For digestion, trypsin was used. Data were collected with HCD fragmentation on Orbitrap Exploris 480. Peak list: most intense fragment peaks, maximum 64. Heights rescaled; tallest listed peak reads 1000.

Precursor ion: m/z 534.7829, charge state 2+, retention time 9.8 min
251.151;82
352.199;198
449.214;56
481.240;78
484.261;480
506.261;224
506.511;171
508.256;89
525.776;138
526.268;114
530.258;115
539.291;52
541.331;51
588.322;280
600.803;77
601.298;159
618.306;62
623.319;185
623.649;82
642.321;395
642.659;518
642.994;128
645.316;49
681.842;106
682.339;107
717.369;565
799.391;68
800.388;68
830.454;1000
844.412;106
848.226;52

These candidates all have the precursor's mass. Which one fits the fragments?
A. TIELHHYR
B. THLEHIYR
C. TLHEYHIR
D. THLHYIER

THLEHIYR, listed as B.

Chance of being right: 99%
Peak labels: int HL (251.151); b3 (352.199); b4 (481.240); y7^2 (484.261); p-18^2 (525.776); p-17^2 (526.268); y4 (588.322); b5 (618.306); y5 (717.369); y6 (830.454)